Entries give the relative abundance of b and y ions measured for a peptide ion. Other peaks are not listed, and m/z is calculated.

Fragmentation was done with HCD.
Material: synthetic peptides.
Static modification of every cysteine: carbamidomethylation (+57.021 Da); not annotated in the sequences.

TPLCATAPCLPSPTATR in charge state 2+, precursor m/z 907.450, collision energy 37
175.1190 <15%> (y1)
199.1077 <21%> (b2)
312.1918 <14%> (b3)
472.2224 <8%> (b4)
545.3042 <6%> (y5)
729.3890 <28%> (y7)
842.4730 <9%> (y8)
1099.5564 <100%> (y10)
1170.5936 <28%> (y11)
1271.6412 <33%> (y12)
1342.6783 <14%> (y13)
1502.7090 <14%> (y14)

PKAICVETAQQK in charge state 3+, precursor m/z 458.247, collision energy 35
147.1128 <51%> (y1)
226.1550 <35%> (b2)
275.1714 <31%> (y2)
285.6570 <12%> (b5 2+)
297.1921 <10%> (b3)
403.2299 <14%> (y3)
410.2762 <10%> (b4)
450.2364 <14%> (b8 2+)
474.2671 <41%> (y4)
570.3068 <34%> (b5)
575.3148 <100%> (y5)
669.3752 <19%> (b6)
704.3574 <70%> (y6)
803.4258 <16%> (y7)

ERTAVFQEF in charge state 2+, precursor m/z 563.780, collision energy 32
166.0863 <61%> (y1)
286.1510 <4%> (b2)
295.1288 <5%> (y2)
352.6899 <4%> (b6 2+)
416.7192 <2%> (b7 2+)
423.1874 <4%> (y3)
458.2358 <12%> (b4)
481.2405 <4%> (b8 2+)
557.3042 <100%> (b5)
704.3726 <67%> (b6)
832.4312 <67%> (b7)
961.4738 <33%> (b8)

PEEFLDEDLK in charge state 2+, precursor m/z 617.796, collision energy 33
147.1128 <38%> (y1)
227.1026 <100%> (b2)
260.1969 <68%> (y2)
356.1452 <65%> (b3)
375.2238 <19%> (y3)
440.2266 <2%> (y7 2+)
503.2137 <23%> (b4)
504.2664 <26%> (y4)
616.2977 <9%> (b5)
619.2933 <34%> (y5)
731.3246 <13%> (b6)
732.3774 <33%> (y6)
860.3672 <4%> (b7)
879.4458 <41%> (y7)
975.3942 <16%> (b8)
1008.4884 <61%> (y8)
1137.5310 <45%> (y9)

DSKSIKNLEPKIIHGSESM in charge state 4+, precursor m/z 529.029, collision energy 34
150.0583 <100%> (y1)
203.0663 <5%> (b2)
237.0903 <27%> (y2)
331.1612 <6%> (b3)
387.2112 <5%> (b7 2+)
418.1932 <7%> (b4)
443.7533 <6%> (b8 2+)
451.9294 <1%> (b12 3+)
508.2746 <22%> (b9 2+)
531.2773 <10%> (b5)
535.3104 <9%> (b14 3+)
549.7842 <5%> (y10 2+)
554.3176 <10%> (b15 3+)
556.8010 <3%> (b10 2+)
583.3282 <21%> (b16 3+)
620.8484 <2%> (b11 2+)
626.3424 <39%> (b17 3+)
637.6838 <5%> (y17 3+)
655.3531 <33%> (b18 3+)
659.3723 <7%> (b6)
677.3904 <5%> (b12 2+)
733.9325 <3%> (b13 2+)
773.4152 <3%> (b7)
802.4620 <11%> (b14 2+)
830.9727 <4%> (b15 2+)
886.4993 <3%> (b8)
1015.5419 <12%> (b9)

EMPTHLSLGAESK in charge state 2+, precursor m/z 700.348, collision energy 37
147.1128 <33%> (y1)
234.1448 <86%> (y2)
261.0904 <16%> (b2)
346.1847 <2%> (y7 2+)
363.1874 <15%> (y3)
434.2245 <10%> (y4)
471.2562 <51%> (y9 2+)
491.2460 <40%> (y5)
521.7800 <18%> (y10 2+)
570.3064 <33%> (y11 2+)
596.2497 <6%> (b5)
604.3301 <27%> (y6)
635.8267 <3%> (y12 2+)
691.3621 <100%> (y7)
709.3338 <8%> (b6)
796.3658 <4%> (b7)
804.4462 <65%> (y8)
909.4499 <2%> (b8)
941.5051 <33%> (y9)
966.4713 <4%> (b9)
1037.5084 <6%> (b10)
1042.5527 <17%> (y10)
1139.6055 <30%> (y11)
1166.5510 <2%> (b11)

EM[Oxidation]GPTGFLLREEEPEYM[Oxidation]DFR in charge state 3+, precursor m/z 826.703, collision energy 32
175.1190 <10%> (y1)
277.0853 <15%> (b2)
322.1874 <100%> (y2)
334.1067 <4%> (b3)
437.2143 <6%> (y3)
487.2078 <23%> (y7 2+)
584.2497 <8%> (y4)
747.3130 <13%> (y5)
758.8223 <9%> (y11 2+)
815.3643 <16%> (y12 2+)
871.9064 <20%> (y13 2+)
876.3557 <4%> (y6)
945.4406 <20%> (y14 2+)
973.4084 <41%> (y7)
973.9513 <38%> (y15 2+)
1024.4751 <22%> (y16 2+)
1073.0015 <22%> (y17 2+)
1101.5122 <61%> (y18 2+)
1360.5361 <5%> (y10)

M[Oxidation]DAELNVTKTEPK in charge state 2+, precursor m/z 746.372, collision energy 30
147.1128 <9%> (y1)
244.1656 <100%> (y2)
263.0696 <57%> (b2)
334.1067 <51%> (b3)
373.2082 <5%> (y3)
463.1493 <41%> (b4)
474.2558 <17%> (y4)
515.3006 <6%> (y9 2+)
576.2334 <11%> (b5)
579.8219 <3%> (y10 2+)
602.3508 <11%> (y5)
615.3405 <22%> (y11 2+)
672.8539 <4%> (y12 2+)
690.2763 <6%> (b6)
703.3985 <40%> (y6)
789.3447 <10%> (b7)
802.4669 <20%> (y7)
890.3924 <2%> (b8)
916.5098 <52%> (y8)
1018.4874 <1%> (b9)
1029.5939 <43%> (y9)
1119.5350 <3%> (b10)
1158.6365 <29%> (y10)
1229.6736 <14%> (y11)
1248.5776 <21%> (b11)
1344.7006 <4%> (y12)

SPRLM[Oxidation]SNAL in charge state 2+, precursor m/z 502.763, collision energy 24
132.1019 <23%> (y1)
185.0921 <1%> (b2)
203.1390 <21%> (y2)
301.1600 <3%> (b5 2+)
317.1819 <2%> (y3)
341.1932 <5%> (b3)
344.6760 <2%> (b6 2+)
401.6974 <36%> (b7 2+)
404.2140 <3%> (y4)
437.2160 <100%> (b8 2+)
454.2773 <4%> (b4)
459.2473 <2%> (y8 2+)
551.2494 <1%> (y5)
601.3126 <24%> (b5)
688.3447 <6%> (b6)
802.3876 <37%> (b7)
820.4346 <2%> (y7)
873.4247 <47%> (b8)

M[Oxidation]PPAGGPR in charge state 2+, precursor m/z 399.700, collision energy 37
175.1190 <25%> (y1)
277.6559 <15%> (y6 2+)
386.2146 <18%> (y4)
457.2518 <50%> (y5)
554.3045 <100%> (y6)
651.3573 <26%> (y7)

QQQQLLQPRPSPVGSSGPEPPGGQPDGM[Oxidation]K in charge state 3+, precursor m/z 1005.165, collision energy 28
147.1128 <9%> (y1)
257.1244 <57%> (b2)
294.1482 <8%> (y2)
351.1697 <52%> (y3)
385.1830 <37%> (b3)
451.7055 <9%> (y9 2+)
466.1966 <11%> (y4)
500.2318 <100%> (y10 2+)
513.2416 <8%> (b4)
563.2494 <78%> (y5)
613.2795 <6%> (y12 2+)
626.3256 <7%> (b5)
739.4097 <15%> (b6)
748.3294 <7%> (y7)
805.3509 <11%> (y8)
867.4683 <8%> (b7)
898.9096 <5%> (y19 2+)
902.4036 <37%> (y9)
1008.0189 <6%> (b19 2+)
1074.0129 <87%> (y22 2+)
1138.0422 <15%> (y23 2+)
1194.5842 <30%> (y24 2+)
1225.5518 <10%> (y12)
1251.1263 <16%> (y25 2+)
1274.6488 <8%> (b25 2+)
1282.5732 <8%> (y13)
1315.1555 <12%> (y26 2+)
1369.6052 <7%> (y14)
1379.1848 <9%> (y27 2+)
1513.6587 <8%> (y16)

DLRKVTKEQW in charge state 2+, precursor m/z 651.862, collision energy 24
205.0972 <3%> (y1)
333.1557 <9%> (y2)
385.2194 <3%> (b3)
421.2664 <2%> (b7 2+)
462.1983 <3%> (y3)
485.7876 <3%> (b8 2+)
513.3143 <2%> (b4)
537.8063 <3%> (y8 2+)
549.8170 <76%> (b9 2+)
590.2933 <3%> (y4)
594.3484 <100%> (y9 2+)
612.3828 <6%> (b5)
691.3409 <6%> (y5)
713.4304 <4%> (b6)
790.4094 <2%> (y6)
841.5254 <13%> (b7)
918.5043 <2%> (y7)
970.5680 <16%> (b8)

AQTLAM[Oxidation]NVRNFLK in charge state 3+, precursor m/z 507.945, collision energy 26
147.1128 <5%> (y1)
200.1030 <18%> (b2)
260.1969 <2%> (y2)
301.1506 <3%> (b3)
445.7640 <1%> (y7 2+)
519.2817 <3%> (y8 2+)
554.8002 <17%> (y9 2+)
611.3423 <20%> (y10 2+)
661.8661 <100%> (y11 2+)
677.4093 <1%> (y5)
725.8954 <1%> (y12 2+)
890.5207 <1%> (y7)
1108.5931 <1%> (y9)

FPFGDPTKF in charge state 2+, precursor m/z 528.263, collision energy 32
166.0863 <32%> (y1)
245.1284 <53%> (b2)
294.1812 <41%> (y2)
392.1969 <9%> (b3)
395.2289 <9%> (y3)
406.2029 <4%> (y7 2+)
445.7240 <4%> (b8 2+)
449.2183 <4%> (b4)
454.7292 <100%> (y8 2+)
492.2816 <95%> (y4)
564.2453 <51%> (b5)
607.3086 <7%> (y5)
664.3301 <53%> (y6)
762.3457 <17%> (b7)
811.3985 <87%> (y7)
890.4407 <8%> (b8)
908.4512 <37%> (y8)